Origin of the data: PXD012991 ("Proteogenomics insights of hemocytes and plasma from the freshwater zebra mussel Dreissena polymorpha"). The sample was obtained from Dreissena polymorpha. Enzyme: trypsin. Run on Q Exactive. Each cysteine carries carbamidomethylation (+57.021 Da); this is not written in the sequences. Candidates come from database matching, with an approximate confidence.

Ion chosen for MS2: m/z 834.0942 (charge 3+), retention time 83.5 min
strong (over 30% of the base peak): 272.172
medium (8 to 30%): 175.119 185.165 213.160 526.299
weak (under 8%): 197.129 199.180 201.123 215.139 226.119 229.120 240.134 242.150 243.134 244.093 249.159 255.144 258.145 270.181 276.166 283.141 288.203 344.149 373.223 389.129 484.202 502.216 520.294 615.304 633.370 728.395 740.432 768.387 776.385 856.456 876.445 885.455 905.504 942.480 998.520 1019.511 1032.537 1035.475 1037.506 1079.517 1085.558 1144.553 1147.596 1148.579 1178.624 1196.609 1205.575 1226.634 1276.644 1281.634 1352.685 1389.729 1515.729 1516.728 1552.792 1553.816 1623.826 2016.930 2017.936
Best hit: VLGTDDLYAYIEKYQIDLDPR
Match confidence: 99%
Other candidates: none
Molecular formula: C114H174N26O37; Intensity explained: 66%; Backbone bonds with an ion: 13 of 20; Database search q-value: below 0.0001; Precursor neutral mass: 2499.261 Da; Order not fixed by the main ion series: V1-L2, T4-Y8, D17-D19
Peak labels: 175.119 -> y1; 185.165 -> a2; 201.123 -> internal DL-CO; 213.160 -> b2; 215.139 -> internal IE-CO; 229.120 -> internal DL; 240.134 -> internal EK-H2O; 242.150 -> internal QI; 243.134 -> internal IE; 255.144 -> y2-NH3; 258.145 -> internal EK; 270.181 -> b3; 272.172 -> y2; 389.129 -> internal GTDD; 615.304 -> y5; 728.395 -> y6; 768.387 -> y12-NH3++; 856.456 -> y7; 885.455 -> y14-NH3++; 1019.511 -> y8; 1144.553 -> y19++; 1147.596 -> y9; 1276.644 -> y10; 1389.729 -> y11; 1552.792 -> y12; 1623.826 -> y13